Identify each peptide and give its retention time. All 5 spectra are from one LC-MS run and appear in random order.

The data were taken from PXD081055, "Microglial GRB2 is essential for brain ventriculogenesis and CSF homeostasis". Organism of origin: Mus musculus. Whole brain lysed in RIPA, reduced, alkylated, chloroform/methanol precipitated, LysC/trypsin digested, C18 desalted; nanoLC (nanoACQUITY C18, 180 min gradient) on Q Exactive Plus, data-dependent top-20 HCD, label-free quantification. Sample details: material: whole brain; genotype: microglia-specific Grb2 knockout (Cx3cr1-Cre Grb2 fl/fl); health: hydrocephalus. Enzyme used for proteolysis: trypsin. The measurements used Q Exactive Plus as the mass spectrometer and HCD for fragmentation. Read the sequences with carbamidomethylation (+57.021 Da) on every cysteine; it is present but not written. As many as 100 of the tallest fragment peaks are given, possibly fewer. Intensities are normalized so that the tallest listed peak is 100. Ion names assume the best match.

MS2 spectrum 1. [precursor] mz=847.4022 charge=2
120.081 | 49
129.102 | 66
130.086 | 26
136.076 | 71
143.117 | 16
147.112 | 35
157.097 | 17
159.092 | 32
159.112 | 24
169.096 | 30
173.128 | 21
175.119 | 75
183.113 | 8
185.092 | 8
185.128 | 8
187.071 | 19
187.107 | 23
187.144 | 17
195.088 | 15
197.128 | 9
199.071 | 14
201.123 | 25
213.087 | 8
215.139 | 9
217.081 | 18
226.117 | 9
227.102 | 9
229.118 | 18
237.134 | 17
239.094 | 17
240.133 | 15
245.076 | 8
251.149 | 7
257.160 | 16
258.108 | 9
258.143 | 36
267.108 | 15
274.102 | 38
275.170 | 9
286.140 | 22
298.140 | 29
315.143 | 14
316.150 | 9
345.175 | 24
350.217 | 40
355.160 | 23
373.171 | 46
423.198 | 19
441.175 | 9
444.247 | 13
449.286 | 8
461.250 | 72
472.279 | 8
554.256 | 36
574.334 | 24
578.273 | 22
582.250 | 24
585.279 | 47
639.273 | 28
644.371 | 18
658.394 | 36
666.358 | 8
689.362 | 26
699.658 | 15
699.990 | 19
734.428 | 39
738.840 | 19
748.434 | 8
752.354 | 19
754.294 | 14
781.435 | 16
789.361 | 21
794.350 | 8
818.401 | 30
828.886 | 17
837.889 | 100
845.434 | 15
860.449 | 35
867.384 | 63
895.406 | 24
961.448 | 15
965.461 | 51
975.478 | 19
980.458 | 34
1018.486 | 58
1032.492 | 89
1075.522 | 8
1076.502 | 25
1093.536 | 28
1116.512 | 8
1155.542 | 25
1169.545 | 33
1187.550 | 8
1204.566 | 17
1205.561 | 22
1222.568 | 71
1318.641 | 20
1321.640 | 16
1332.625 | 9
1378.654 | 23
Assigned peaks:
y3 461.25
y9 1222.57
y1-H2O 129.10
y7 965.46
imm. F 120.08
b4 373.17
int. SEG 274.10
y2-NH3 258.14
y1 147.11
imm. W 159.09
y6 818.40
b2-H2O 169.10
b3-H2O 298.14
y8 1093.54
y5 689.36
y1-NH3 130.09
y8-NH3 1076.50
a2 159.11
a4 345.18
y4 574.33
b4-H2O 355.16
y11 1378.65
b2 187.11
y9-H2O iso1 1205.56
int. EGV 286.14
y13-NH3++ 789.36
y9-H2O 1204.57
y10 1321.64
y2-H2O 257.16
y2 275.17
b3 316.15
y8-H2O 1075.52
Plausible peptides: {"VSEGVEQFEDIWQK": "90%"}
Recorded at 117.6 min

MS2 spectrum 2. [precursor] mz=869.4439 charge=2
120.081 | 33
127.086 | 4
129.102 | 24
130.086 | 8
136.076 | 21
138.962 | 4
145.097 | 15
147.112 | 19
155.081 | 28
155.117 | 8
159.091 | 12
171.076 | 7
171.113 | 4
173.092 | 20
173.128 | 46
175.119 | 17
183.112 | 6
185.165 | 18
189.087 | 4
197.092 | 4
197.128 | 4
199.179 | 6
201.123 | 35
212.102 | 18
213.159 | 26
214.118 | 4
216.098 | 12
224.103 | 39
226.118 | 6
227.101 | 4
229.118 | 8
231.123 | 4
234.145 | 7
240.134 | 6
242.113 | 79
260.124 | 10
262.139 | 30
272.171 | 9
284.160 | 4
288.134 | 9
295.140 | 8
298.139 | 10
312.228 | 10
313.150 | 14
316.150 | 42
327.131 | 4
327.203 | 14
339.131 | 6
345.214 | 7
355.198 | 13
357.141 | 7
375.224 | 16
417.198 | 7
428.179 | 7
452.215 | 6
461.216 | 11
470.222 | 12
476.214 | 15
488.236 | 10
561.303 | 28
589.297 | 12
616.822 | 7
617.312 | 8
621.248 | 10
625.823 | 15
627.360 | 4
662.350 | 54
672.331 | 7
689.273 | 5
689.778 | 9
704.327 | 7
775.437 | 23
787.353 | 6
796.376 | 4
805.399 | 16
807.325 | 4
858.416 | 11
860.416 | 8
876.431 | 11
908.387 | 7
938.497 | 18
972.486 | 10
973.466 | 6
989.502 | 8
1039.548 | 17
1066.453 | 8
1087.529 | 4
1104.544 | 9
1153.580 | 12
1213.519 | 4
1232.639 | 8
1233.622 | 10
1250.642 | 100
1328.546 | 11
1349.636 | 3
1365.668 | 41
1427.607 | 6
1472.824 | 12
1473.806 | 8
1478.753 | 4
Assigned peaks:
y10 1250.64
b3-H2O 242.11
y5 662.35
int. SI-CO 173.13
int. SID 316.15
y11 1365.67
int. SI 201.12
y2 262.14
y4 561.30
b2-H2O 155.08
y1-H2O 129.10
y6 775.44
imm. Y 136.08
b2 173.09
y1 147.11
int. PN 212.10
y7 938.50
y8 1039.55
y3 375.22
int. PNTY 476.21
a2 145.10
y10++ 625.82
int. PNT 313.15
b4-H2O 355.20
int. NT 216.10
y9 1153.58
imm. W 159.09
int. PNTYI 589.30
b5-H2O 470.22
b5 488.24
y10-NH3 1233.62
int. SID-H2O 298.14
b3 260.12
int. TW 288.13
int. ID 229.12
y10-NH3++ 617.31
y1-NH3 130.09
y10-H2O 1232.64
int. PNT-H2O 295.14
y10-H2O++ 616.82
int. TSID 417.20
int. TS-H2O 171.08
int. DPNT 428.18
int. SI-H2O 183.11
y12 1478.75
int. TS 189.09
int. DPN 327.13
Plausible peptides: {"ATSIDPNTYITWIDK": "90%"}
Recorded at 126.6 min

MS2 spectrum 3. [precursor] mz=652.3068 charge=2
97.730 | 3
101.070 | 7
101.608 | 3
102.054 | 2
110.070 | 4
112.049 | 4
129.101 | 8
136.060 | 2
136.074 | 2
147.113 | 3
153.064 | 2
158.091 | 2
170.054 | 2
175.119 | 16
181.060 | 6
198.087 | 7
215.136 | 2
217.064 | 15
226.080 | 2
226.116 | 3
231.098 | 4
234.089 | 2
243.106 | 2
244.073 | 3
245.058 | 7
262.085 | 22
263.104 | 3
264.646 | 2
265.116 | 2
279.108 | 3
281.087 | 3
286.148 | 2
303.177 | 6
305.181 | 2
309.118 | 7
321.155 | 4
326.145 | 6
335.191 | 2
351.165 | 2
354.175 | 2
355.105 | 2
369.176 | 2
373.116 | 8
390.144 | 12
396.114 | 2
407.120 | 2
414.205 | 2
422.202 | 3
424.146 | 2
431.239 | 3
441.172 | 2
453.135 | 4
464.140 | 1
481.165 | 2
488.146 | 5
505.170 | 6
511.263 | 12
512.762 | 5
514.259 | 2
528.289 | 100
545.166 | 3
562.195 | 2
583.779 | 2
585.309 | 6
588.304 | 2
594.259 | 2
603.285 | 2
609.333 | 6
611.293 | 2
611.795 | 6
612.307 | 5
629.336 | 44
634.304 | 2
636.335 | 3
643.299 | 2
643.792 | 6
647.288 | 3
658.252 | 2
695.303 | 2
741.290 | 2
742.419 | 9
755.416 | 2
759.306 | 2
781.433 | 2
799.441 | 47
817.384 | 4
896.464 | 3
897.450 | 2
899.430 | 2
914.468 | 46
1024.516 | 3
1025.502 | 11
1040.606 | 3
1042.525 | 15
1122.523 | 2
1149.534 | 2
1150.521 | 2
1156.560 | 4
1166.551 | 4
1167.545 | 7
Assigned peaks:
y4 528.29
y7 799.44
y8 914.47
y5 629.34
b2 262.09
y1 175.12
y9 1042.53
b3 390.14
y4-NH3 511.26
y9-NH3 1025.50
y6 742.42
b3-NH3 373.12
b2-NH3 245.06
imm. Q 101.07
b2-CH4SO 198.09
y2 303.18
b3-CH4SO 326.15
p-NH3++ 643.79
b4 505.17
y5-NH3 612.31
y9-H2O++ 512.76
b4-NH3 488.15
y10 1156.56
y9-H2O 1024.52
b2-H2O 244.07
b5-NH3 545.17
y3 431.24
int. PQ 226.12
y8-H2O 896.46
b5 562.20
int. PQQ 354.18
int. NQ 243.11
b6-NH3 658.25
y1-NH3 158.09
y2-NH3 286.15
p-H2O++ 643.30
y8-NH3 897.45
b4-CH4SO 441.17
y3-NH3 414.21
y7-H2O 781.43
a2 234.09
Plausible peptides: {"M(+15.99)NQDGLTPQQR": "99%"}
Recorded at 23.5 min

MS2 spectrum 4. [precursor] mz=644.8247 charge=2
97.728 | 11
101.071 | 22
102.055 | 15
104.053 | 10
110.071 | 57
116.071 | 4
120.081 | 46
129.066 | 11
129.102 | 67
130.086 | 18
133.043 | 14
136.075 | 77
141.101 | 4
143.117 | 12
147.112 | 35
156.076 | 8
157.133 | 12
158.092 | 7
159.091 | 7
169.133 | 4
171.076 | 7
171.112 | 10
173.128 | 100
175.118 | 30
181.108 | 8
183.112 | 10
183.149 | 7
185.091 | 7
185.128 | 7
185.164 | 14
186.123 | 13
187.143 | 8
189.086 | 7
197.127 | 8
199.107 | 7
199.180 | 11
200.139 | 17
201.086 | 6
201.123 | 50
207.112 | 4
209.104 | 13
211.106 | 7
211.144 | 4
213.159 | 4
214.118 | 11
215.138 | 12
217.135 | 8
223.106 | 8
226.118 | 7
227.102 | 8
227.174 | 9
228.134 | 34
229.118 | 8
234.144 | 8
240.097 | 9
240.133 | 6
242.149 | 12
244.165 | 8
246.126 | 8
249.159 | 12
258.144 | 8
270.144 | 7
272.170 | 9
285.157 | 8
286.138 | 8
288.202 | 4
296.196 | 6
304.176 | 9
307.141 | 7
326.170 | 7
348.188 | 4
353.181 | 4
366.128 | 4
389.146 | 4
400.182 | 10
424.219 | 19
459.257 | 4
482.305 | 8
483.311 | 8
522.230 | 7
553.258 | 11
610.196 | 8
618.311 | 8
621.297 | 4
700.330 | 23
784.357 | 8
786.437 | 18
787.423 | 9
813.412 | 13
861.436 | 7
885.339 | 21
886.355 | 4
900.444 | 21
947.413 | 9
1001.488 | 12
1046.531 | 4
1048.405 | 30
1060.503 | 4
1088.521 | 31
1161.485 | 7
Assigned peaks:
a2 173.13
imm. Y 136.08
y1-H2O 129.10
b2 201.12
imm. F 120.08
y1 147.11
y10 1088.52
y6 700.33
y8 900.44
y4 424.22
y1-NH3 130.09
imm. E 102.06
y7 813.41
y9 1001.49
y5 553.26
b2-H2O 183.11
b3-H2O 270.14
int. SIF 348.19
Plausible peptides: {"SLSTSIFEGGYK": "99%"}
Recorded at 92.0 min

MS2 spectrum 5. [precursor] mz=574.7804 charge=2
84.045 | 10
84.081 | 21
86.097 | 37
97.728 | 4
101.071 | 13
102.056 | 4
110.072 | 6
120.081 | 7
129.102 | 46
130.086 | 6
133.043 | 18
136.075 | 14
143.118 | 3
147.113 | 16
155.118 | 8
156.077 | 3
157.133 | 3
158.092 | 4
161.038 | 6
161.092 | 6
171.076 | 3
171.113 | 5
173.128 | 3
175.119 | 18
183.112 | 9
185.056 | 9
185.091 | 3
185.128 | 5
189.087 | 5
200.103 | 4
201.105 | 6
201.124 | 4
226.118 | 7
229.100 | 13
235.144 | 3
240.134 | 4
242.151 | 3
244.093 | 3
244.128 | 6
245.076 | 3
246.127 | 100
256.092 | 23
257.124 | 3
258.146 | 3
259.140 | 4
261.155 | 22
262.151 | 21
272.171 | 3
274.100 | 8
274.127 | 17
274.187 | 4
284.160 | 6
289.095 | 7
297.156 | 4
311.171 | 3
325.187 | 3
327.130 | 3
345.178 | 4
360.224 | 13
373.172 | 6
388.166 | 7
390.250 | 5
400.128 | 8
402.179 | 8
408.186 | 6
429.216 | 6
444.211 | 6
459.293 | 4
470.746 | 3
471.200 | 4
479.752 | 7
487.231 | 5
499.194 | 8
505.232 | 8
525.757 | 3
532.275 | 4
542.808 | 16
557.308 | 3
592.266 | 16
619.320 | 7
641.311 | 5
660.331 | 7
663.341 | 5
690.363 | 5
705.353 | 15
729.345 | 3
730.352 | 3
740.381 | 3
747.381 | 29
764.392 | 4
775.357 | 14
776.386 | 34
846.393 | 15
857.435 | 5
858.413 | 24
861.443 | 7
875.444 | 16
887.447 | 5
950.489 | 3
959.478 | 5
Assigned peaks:
a2 246.13
y1-H2O 129.10
imm. L/I 86.10
y7 747.38
y8-NH3 858.41
y2 261.16
imm. K-NH3 84.08
a1 133.04
y8 875.44
y1 147.11
imm. Q 101.07
y3 360.22
imm. Q-NH3 84.05
b3 402.18
int. GAC 289.10
int. GACV 388.17
y5 619.32
y1-NH3 130.09
y2-NH3 244.13
y6 690.36
y4 459.29
y7-NH3 730.35
int. QGA 257.12
Plausible peptides: {"CLQGACVVNK": "99%"}
Recorded at 31.7 min